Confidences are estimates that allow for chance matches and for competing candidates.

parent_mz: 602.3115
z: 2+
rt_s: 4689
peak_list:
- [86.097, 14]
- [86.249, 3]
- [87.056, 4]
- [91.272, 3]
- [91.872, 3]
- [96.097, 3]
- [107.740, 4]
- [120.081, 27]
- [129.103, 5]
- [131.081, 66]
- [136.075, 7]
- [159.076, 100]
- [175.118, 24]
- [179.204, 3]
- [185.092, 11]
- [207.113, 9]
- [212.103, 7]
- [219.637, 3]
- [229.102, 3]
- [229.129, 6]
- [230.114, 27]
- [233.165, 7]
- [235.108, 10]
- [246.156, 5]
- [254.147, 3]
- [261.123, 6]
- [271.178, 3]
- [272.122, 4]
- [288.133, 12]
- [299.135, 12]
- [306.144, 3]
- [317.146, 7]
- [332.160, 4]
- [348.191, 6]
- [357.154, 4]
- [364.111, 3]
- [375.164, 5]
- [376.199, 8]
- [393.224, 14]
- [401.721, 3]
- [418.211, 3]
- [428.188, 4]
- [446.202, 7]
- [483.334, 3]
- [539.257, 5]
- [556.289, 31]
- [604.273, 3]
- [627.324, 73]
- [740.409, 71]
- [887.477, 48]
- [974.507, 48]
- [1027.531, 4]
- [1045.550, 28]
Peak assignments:
mz,ion
175.118,y1
246.156,y2
393.224,y3
556.289,y4
627.324,y5
740.409,y6
887.477,y7
974.507,y8
1045.550,y9
159.076,b2
230.114,b3
317.146,b4
229.129,y2-NH3
376.199,y3-NH3
539.257,y4-NH3
1027.531,y9-H2O
212.103,b3-H2O
299.135,b4-H2O
446.202,b5-H2O
131.081,a2
207.113,internal SF-CO
235.108,internal SF
288.133,internal ASF-H2O
306.144,internal ASF
348.191,internal SFL
86.097,Imm-L/I
120.081,Imm-F
136.075,Imm-Y
Assignment: SAASFLAYFAR (prob. 99%)
Formula: C57H82N14O15
Monoisotopic mass: 1202.6084 Da
Precursor error: +0.0 ppm
Backbone bonds with an ion: 9 of 10
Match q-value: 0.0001
Source protein: Cholesterol oxidase (ASPBRDRAFT_204420, A0A1L9URA2)
Location: 896-906
Protein's organism: Aspergillus brasiliensis

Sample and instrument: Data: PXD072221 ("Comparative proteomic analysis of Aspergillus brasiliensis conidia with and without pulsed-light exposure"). The sample originates from Aspergillus brasiliensis CBS 101740. Experimental condition: strain: CBS 101740; material: conidia; treatment: pulsed light; dose: 1.24 J/cm2. Enzyme used for proteolysis: trypsin. MS/MS acquired on Q Exactive HF.